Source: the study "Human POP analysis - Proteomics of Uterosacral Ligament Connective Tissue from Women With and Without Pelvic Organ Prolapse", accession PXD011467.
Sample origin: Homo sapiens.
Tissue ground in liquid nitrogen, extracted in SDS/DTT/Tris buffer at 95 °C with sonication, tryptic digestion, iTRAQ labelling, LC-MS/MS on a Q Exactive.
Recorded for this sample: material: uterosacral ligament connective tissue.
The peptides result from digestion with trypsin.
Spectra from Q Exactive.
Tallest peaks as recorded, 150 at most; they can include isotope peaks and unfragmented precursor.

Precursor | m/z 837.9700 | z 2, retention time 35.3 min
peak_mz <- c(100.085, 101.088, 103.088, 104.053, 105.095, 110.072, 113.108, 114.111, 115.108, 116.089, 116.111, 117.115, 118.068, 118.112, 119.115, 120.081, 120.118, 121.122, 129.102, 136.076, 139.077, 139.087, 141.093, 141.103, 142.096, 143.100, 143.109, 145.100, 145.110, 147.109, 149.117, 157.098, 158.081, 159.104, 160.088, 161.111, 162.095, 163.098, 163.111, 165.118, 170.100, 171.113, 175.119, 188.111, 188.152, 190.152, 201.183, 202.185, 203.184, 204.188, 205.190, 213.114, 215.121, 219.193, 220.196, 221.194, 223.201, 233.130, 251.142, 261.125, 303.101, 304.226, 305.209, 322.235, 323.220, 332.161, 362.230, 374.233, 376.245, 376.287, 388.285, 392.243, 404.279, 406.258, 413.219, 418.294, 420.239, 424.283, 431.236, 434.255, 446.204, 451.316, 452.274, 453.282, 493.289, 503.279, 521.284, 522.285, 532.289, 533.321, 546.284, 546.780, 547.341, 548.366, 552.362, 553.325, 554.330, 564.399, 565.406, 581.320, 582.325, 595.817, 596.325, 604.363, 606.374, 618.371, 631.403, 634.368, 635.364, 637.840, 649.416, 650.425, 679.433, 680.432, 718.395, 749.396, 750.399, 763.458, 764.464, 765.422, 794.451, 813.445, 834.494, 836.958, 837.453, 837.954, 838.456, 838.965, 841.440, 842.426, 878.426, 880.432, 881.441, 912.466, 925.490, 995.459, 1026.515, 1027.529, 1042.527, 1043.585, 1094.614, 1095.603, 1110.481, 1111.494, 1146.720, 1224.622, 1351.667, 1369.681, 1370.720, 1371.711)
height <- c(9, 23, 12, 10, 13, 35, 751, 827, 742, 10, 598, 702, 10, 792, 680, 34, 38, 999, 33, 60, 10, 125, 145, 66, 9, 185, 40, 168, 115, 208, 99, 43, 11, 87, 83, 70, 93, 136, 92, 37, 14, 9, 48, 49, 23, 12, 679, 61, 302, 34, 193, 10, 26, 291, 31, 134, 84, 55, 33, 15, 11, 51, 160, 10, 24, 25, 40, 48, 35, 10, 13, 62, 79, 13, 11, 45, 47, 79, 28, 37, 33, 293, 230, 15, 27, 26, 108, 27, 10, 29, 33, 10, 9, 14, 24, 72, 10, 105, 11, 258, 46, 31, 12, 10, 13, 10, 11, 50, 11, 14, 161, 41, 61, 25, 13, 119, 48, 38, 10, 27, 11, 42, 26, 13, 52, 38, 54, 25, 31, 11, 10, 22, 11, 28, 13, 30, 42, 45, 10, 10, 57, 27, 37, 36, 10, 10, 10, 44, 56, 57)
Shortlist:
  [iTRAQ8plex]-FEPYANPTK[iTRAQ8plex] | firm
Calculated monoisotopic mass: 1673.9238 Da | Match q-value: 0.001 | Species: Homo sapiens | Measured neutral mass: 1673.925 Da
Peak assignments:
- reporter ion, 121.12
- reporter ion, 114.11
- reporter ion, 118.11
- reporter ion, 113.11
- reporter ion, 115.11
- reporter ion, 117.12
- reporter ion, 119.12
- reporter ion, 116.11
- y1, 451.32
- b2, 581.32
- b1, 452.27
- y3, 649.42
- whole tag, 305.21
- a1, 424.28
- a2, 553.33
- imm Y, 136.08
- y7, 1094.61
- b2+i, 582.33
- b6, 1026.52
- a4, 813.45
- y3+i, 650.43
- y4, 763.46
- reporter ion, 120.12
- b4, 841.44
- b5, 912.47
- y5, 834.49
- y2, 552.36
- y3-H2O, 631.40
- b8, 1224.62
- a2+i, 554.33
- y4+i, 764.46